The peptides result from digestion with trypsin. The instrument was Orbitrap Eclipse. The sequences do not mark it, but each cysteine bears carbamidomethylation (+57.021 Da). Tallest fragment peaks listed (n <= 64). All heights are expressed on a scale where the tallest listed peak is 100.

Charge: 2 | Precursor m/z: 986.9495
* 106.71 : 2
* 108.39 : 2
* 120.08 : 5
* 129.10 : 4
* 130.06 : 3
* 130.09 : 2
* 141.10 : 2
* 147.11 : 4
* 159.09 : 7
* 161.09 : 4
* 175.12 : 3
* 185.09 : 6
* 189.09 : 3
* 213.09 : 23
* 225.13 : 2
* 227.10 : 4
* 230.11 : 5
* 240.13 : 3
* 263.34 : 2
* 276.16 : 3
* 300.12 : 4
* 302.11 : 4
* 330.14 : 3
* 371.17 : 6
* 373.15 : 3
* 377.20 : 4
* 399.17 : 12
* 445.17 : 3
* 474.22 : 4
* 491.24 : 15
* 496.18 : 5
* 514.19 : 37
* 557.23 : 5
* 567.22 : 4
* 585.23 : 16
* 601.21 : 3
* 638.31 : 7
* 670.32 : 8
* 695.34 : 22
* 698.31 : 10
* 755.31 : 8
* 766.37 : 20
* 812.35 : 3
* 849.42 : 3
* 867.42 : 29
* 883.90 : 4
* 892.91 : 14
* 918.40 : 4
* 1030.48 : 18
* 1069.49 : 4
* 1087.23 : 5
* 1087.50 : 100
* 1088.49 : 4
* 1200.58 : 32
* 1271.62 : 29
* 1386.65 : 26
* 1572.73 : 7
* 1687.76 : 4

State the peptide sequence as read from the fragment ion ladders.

The neutral mass calculated from the precursor m/z 986.9495 and charge 2+ is 1971.884 Da.

Reading the y ions from the C-terminus, with water plus a proton (19.018) as the start:
y1 147.11: +128.09 = K
y2 276.16: +129.05 = E
y3 377.20: +101.04 = T
y4 491.24: +114.04 = N
y5 638.31: +147.07 = F
y6 695.34: +57.03 = G
y7 766.37: +71.03 = A
y8 867.42: +101.05 = T
y9 1030.48: +163.06 = Y
y10 1087.50: +57.02 = G
y11 1200.58: +113.08 = L/I
y12 1271.62: +71.04 = A
y13 1386.65: +115.03 = D
y14 1572.73: +186.08 = W
y15 1687.76: +115.03 = D
How far from the last y ion to MH+? 285.13 = a gap that fits E + R, or V + W (order open)

These singly charged ions give only part of the sequence: [285.13 Da]DWDALGYTAGFNTEK. Each L may be isoleucine.

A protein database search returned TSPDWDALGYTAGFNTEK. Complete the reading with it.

TSP weighs 285.132, for the gap of 285.13.
Its calculated mass is 1971.885 Da, and the precursor gives 1971.884.

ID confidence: 99%
Interpreted peaks:
120.08,immonium F
129.10,y1-H2O
130.09,y1-NH3
147.11,y1
159.09,immonium W
161.09,a2
185.09,internal SP
189.09,b2
213.09,internal PD
230.11,internal TAG
276.16,y2
300.12,internal SPD
302.11,internal DW
373.15,internal WDA
377.20,y3
399.17,internal PDW
474.22,y4-NH3
491.24,y4
514.19,internal PDWD
585.23,internal PDWDA
638.31,y5
695.34,y6
698.31,internal PDWDAL
766.37,y7
849.42,y8-H2O
867.42,y8
883.90,y16-H2O^2
892.91,y16^2
1030.48,y9
1069.49,y10-H2O
1087.50,y10
1200.58,y11
1271.62,y12
1386.65,y13
1572.73,y14
1687.76,y15